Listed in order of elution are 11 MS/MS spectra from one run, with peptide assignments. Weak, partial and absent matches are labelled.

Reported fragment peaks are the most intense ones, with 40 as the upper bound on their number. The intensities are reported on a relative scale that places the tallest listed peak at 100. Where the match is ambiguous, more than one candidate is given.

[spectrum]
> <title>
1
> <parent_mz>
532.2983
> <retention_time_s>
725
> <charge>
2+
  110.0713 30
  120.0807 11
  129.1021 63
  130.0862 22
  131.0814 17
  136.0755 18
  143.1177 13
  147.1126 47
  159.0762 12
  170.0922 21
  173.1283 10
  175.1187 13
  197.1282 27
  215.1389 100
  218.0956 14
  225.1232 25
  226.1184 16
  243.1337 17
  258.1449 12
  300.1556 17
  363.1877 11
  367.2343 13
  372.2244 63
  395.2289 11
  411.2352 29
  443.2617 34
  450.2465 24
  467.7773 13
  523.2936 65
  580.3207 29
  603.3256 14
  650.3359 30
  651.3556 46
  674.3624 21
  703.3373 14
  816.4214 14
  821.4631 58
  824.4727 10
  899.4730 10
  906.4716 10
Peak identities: [(147.11, "y1 +K"), (372.22, "y3 +PQ"), (443.26, "y4 +A"), (580.32, "y5 +H"), (651.36, "y6 +A"), (821.46, "y8 +GL"), (411.24, "y8++"), (467.78, "y9++ +L"), (243.13, "b2 +EL"), (300.16, "b3 +G"), (129.10, "y1-H2O"), (130.09, "y1-NH3"), (258.14, "y2-NH3"), (225.12, "b2-H2O"), (395.23, "b4-H2O"), (603.33, "b6-H2O"), (674.36, "b7-H2O"), (899.47, "b9-H2O"), (215.14, "a2"), (523.29, "precursor-H2O++"), (226.12, "int PQ"), (110.07, "immonium H")]
Potential peptides: {"ELGLAHAPQK": "high, 99%"}
Theoretical neutral mass: 1062.5822 Da

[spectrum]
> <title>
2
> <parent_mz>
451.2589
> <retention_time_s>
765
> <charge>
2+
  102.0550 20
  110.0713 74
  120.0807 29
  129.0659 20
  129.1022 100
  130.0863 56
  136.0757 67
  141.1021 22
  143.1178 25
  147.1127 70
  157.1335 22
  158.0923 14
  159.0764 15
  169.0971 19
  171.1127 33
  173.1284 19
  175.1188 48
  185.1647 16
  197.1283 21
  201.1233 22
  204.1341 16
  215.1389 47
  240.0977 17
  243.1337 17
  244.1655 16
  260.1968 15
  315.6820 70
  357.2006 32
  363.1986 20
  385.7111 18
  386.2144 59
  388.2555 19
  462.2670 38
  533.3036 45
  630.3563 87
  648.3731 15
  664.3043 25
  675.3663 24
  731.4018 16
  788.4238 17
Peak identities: [(175.12, "y1 +R"), (363.20, "y3 +TS"), (462.27, "y4 +V"), (533.30, "y5 +A"), (630.36, "y6 +P"), (315.68, "y6++"), (731.40, "y7 +T"), (788.42, "y8 +G"), (171.11, "b2 +LG"), (158.09, "y1-NH3"), (357.20, "y7-H2O++"), (385.71, "y8-H2O++"), (143.12, "a2"), (244.17, "a3")]
Potential peptides: {"LGTPAVTSR": "low, 50%", "IGTPAVTSR": "low, 50%"}

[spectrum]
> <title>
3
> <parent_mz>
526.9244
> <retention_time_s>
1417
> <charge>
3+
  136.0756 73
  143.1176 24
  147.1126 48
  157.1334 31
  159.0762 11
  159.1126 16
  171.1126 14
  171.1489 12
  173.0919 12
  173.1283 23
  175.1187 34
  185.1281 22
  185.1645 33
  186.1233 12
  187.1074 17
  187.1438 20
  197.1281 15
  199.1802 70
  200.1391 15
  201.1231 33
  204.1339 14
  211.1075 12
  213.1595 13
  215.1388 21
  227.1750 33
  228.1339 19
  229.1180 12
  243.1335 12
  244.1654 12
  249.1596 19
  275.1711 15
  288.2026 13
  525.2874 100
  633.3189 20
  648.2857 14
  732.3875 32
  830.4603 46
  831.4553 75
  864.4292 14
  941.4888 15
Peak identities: [(147.11, "y1 +K"), (204.13, "y2 +G"), (275.17, "y3 +A"), (648.29, "y6 +EED"), (171.11, "b2 +IG"), (186.12, "y2-H2O"), (187.11, "y2-NH3"), (143.12, "a2")]
Potential peptides: {"IGIHEMHIEEDAGK": "fairly high, 90%"}
Theoretical neutral mass: 1577.7508 Da

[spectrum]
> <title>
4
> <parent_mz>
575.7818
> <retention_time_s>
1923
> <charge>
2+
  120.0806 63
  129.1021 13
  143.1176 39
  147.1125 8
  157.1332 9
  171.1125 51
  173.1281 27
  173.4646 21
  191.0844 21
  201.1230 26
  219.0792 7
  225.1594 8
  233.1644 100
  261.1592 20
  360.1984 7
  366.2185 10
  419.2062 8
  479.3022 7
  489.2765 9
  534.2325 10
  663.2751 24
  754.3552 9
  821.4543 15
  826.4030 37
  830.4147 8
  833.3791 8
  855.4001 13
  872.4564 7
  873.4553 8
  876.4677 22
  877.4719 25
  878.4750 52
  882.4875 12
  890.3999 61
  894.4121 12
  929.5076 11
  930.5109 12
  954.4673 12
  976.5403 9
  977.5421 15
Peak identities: [(419.21, "y3 +M(+15.99)PR"), (534.23, "y4 +D"), (663.28, "y5 +E"), (833.38, "y7 +GI"), (890.40, "y8 +G"), (261.16, "b2 +FL"), (826.40, "y8-CH4SO"), (233.16, "a2"), (120.08, "immonium F")]
Potential peptides: {"FLGGIEDM(+15.99)PR": "high, 99%"}
Theoretical neutral mass: 1149.5488 Da

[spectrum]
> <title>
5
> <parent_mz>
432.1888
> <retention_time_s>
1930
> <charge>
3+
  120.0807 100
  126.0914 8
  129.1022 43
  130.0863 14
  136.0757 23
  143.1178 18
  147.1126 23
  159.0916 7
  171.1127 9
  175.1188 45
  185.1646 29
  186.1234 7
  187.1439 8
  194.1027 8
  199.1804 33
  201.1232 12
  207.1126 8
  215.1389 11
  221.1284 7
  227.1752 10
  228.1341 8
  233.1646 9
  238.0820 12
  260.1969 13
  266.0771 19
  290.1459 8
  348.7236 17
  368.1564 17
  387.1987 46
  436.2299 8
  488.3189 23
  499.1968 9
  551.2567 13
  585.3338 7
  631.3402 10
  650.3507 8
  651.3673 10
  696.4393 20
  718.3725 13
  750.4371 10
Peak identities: [(175.12, "y1 +R"), (290.15, "y2 +D"), (387.20, "y3 +P"), (194.10, "y3++"), (368.16, "b3 +TEH"), (499.20, "b4 +M"), (120.08, "immonium F")]
Potential peptides: {"TEHMFFDPDR": "high, 98%"}
Theoretical neutral mass: 1293.5448 Da

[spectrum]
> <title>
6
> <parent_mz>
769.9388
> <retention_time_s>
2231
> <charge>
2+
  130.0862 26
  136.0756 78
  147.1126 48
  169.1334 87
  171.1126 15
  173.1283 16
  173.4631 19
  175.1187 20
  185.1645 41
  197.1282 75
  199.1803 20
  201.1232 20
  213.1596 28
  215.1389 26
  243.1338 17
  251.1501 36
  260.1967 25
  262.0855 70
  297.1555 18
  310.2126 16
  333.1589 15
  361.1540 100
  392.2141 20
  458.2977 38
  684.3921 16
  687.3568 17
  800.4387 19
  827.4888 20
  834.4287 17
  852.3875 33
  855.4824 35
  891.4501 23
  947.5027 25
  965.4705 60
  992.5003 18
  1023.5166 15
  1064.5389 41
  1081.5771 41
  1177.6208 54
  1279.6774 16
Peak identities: [(147.11, "y1 +K"), (260.20, "y2 +I"), (458.30, "y4 +PT"), (684.39, "y6 +PE"), (855.48, "b7"), (1081.58, "b9 +PE"), (1279.68, "b11 +PT"), (130.09, "y1-NH3"), (827.49, "a7")]
Potential peptides: {"RFQPVQVPEPTIK": "fairly high, 90%"}
Theoretical neutral mass: 1537.8617 Da
Probably mixed in: M(+15.99)NVLVLNC(+57.02)GSSSIK, charge 2, m/z 769.39; its peaks: b2 262.09, b3 361.15, y8 852.39, y9 965.47, y10 1064.54, y11 1177.62

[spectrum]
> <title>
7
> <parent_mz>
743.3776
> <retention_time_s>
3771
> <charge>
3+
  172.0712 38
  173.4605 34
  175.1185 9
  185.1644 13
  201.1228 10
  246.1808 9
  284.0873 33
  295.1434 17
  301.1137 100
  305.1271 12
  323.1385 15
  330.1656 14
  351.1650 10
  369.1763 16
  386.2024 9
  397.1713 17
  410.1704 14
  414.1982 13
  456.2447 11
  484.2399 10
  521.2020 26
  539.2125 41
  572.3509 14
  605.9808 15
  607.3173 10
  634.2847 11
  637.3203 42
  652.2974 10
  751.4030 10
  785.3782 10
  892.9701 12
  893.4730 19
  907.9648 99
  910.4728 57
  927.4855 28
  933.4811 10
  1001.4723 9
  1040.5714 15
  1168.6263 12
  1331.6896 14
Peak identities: [(246.18, "y2 +VK"), (927.49, "y9"), (1040.57, "y10 +L"), (1168.63, "y11 +Q"), (1331.69, "y12 +Y"), (751.40, "y14++ +GL"), (907.96, "y17++ +PTD"), (172.07, "b2 +GN"), (301.11, "b3 +E"), (414.20, "b4 +L"), (284.09, "b3-NH3"), (397.17, "b4-NH3"), (386.20, "a4"), (330.17, "int SEI"), (484.24, "int PTDGL")]
Potential peptides: {"GNELPTDGLYQLGSHASEIVK": "fairly high, 90%"}
Theoretical neutral mass: 2227.1121 Da

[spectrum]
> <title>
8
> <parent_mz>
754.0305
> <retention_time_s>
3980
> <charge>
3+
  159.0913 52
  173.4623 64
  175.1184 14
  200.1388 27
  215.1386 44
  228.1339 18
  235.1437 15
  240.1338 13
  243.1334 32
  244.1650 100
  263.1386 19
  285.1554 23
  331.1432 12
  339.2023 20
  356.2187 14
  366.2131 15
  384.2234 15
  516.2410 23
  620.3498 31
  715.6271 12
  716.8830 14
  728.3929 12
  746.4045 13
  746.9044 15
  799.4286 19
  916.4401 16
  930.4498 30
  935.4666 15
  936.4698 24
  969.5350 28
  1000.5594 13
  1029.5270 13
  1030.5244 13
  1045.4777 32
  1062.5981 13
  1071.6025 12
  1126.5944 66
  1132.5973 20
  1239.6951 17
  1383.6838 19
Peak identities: [(244.17, "y2 +PK"), (930.45, "y9"), (1045.48, "y10 +D"), (243.13, "b2 +EI"), (356.22, "b3 +L"), (916.44, "b9"), (1029.53, "b10 +L"), (215.14, "a2"), (228.13, "int GGL"), (285.16, "int NGI"), (159.09, "immonium W"), (1030.52, "b10 M+1")]
Potential peptides: {"EILYGPEGGLWDGTDENGIPK": "fairly high, 90%"}
Theoretical neutral mass: 2259.0695 Da

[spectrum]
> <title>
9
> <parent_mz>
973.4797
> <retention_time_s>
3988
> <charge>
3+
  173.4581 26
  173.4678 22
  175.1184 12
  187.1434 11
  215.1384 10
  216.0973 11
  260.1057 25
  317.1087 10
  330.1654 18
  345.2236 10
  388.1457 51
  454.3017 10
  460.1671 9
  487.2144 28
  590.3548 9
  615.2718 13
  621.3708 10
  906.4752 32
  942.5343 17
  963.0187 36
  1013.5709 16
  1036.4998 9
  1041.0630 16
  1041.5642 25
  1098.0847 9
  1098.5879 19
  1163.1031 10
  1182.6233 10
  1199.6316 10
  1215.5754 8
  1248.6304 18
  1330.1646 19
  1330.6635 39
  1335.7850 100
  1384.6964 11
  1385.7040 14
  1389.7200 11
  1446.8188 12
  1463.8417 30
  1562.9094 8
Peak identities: [(175.12, "y1 +R"), (906.48, "y16++"), (963.02, "y17++ +I"), (1041.06, "y19++ +GV"), (1098.08, "y20++ +N"), (1248.63, "y23++ +GDE"), (1330.16, "y24++ +Y"), (260.11, "b2 +VC(+57.02)"), (1041.56, "y19++ M+1"), (1098.59, "y20++ M+1"), (1330.66, "y24++ M+1")]
Potential peptides: {"VC(+57.02)YGDENGVIGWNVNVITTAAERPQR": "fairly high, 90%"}
Theoretical neutral mass: 2917.4141 Da

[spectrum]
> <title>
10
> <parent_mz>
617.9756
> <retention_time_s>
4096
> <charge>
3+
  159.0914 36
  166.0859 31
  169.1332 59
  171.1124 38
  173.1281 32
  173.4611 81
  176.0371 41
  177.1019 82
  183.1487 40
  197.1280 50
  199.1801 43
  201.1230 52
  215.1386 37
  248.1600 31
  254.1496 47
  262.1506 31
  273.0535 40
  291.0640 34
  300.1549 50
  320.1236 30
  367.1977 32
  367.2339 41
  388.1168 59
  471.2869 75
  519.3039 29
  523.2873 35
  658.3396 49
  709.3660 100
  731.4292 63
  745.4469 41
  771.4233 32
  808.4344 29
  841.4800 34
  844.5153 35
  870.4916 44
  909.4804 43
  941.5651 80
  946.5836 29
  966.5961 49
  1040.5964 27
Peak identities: [(367.20, "y3 +GYK"), (523.29, "y5 +GV"), (262.15, "y5++"), (709.37, "y6 +W"), (808.43, "y7 +V"), (909.48, "y8 +T"), (159.09, "immonium W")]
Potential peptides: {"ATDGEEVIQTVWGVGYK": "fairly high, 90%"}
Theoretical neutral mass: 1850.9050 Da

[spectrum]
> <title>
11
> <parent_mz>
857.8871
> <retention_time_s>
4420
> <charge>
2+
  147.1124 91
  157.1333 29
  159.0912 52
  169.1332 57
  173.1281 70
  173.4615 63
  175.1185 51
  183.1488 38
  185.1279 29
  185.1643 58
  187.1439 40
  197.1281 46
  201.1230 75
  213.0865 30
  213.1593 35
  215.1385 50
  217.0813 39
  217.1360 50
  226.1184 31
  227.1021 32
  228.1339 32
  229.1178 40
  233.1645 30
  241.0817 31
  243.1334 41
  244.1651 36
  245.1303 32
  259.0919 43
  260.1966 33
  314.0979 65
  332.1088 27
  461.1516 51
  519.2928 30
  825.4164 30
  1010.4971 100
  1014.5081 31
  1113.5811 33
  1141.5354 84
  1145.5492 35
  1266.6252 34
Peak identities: [(147.11, "y1 +K"), (260.20, "y2 +I"), (825.42, "y7"), (1010.50, "y9 +GQ"), (1141.54, "y10 +M"), (332.11, "b3 +DSE"), (461.15, "b4 +E"), (314.10, "b3-H2O")]
Potential peptides: {"DSEELMGQMFTDAIK": "high, 99%"}
Theoretical neutral mass: 1713.7590 Da

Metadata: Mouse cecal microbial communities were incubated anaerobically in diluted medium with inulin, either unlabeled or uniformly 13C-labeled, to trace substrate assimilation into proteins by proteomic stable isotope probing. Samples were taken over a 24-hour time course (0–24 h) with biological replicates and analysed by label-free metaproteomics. The peptides come from proteins digested with trypsin. Instrument = Orbitrap Fusion; fragmentation = HCD.